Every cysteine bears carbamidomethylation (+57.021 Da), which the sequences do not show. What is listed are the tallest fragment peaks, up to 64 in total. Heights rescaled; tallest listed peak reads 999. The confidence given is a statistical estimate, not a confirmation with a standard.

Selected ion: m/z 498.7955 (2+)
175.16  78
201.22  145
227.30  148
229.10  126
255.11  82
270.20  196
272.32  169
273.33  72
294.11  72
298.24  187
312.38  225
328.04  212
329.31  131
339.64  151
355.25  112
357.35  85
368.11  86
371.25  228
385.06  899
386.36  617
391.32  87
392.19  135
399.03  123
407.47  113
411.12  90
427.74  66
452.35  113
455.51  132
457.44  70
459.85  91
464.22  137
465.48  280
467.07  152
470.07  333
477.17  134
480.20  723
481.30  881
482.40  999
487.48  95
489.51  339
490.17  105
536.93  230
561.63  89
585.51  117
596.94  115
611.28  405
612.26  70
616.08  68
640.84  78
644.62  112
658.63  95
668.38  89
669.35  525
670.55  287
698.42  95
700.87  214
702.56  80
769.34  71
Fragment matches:
m/z 175.16: y1
m/z 329.31: y3
m/z 386.36: y4
m/z 669.35: y7
m/z 229.10: b2
m/z 328.04: b3
m/z 385.06: b4
m/z 611.28: b6
m/z 668.38: b7
m/z 255.11: y2-NH3
m/z 480.20: b5-H2O
m/z 489.51: precursor-H2O++
Peptide candidates:
1) DLVGILGGPR (99%)
Precursor error: +0.1 ppm
Explained intensity: 35%
Bonds covered: 6 of 9
Neutral mass: 995.576 Da
Stretches of unproven order: D1-L2, G8-P9

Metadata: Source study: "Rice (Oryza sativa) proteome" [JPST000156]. The sample was taken from Oryza sativa. Tryptic digests of cultured rice cell proteins, optionally fractionated by SCX or IEF; nanoLC-MS/MS on an LTQ Orbitrap hybrid ion trap-orbitrap. Digest: trypsin. These spectra were measured on LTQ Orbitrap. Fragment masses are of low resolution, good to about 0.5 m/z.